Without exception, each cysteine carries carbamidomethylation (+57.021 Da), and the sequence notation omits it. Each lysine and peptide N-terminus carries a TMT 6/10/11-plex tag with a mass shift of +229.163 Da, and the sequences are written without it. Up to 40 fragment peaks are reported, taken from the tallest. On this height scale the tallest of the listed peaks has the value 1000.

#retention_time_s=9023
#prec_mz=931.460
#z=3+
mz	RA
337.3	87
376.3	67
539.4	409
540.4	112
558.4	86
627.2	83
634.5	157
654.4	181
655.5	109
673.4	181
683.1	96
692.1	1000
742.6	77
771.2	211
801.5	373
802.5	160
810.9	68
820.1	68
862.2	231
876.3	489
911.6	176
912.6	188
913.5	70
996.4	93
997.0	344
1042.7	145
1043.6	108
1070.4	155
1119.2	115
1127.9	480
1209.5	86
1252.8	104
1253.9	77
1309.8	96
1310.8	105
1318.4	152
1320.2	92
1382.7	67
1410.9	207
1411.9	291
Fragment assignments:
- 337.3: b4^2+
- 376.3: y1
- 539.4: y2
- 540.4: y2 isotope
- 558.4: b3
- 627.2: y8^2+
- 634.5: b9^2+
- 654.4: y3
- 673.4: b4
- 683.1: b10-18^2+
- 692.1: b10^2+
- 742.6: b11^2+
- 771.2: b12^2+
- 801.5: y4
- 802.5: y4 isotope
- 876.3: b14^2+
- 911.6: y5-18
- 912.6: y5-17
- 913.5: y5-17 isotope
- 996.4: b16^2+
- 1042.7: y6
- 1043.6: y6 isotope
- 1070.4: b17^2+
- 1127.9: b18^2+
- 1209.5: b19^2+
- 1252.8: y8
- 1309.8: y9
- 1382.7: b10
- 1410.9: y10
Putative peptide: GRDDCGTFEDTGPLLQFDYK [very strong]
Monoisotopic mass: 2791.3529 Da
Bond coverage: 11 of 19
Protein: Ribosomal RNA processing protein 1 homolog B (RRP1B, Q14684)
Protein positions: 282-301
Taxon: Homo sapiens
Neutral mass: 2791.358 Da
Residues whose order the peaks leave open: G1-D3, C5-E9, P13-L14, L15-Q16

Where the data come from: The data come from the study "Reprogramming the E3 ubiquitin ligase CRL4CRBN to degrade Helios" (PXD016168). Sample: Homo sapiens. Recorded for this sample: run type: fraction series; strain: Jurkat; material: cells; health: T-cell acute lymphoblastic leukemia cell line; time: 4 hours; tmt channels: vehicle (DMSO) x3, ALV1 1 µM, ALV2 1 µM; fraction: 11. Digestion of the proteins employed trypsin. Acquisition details: instrument Orbitrap Fusion Lumos, fragmentation CID. The fragment scans are low resolution (about ±0.5 m/z).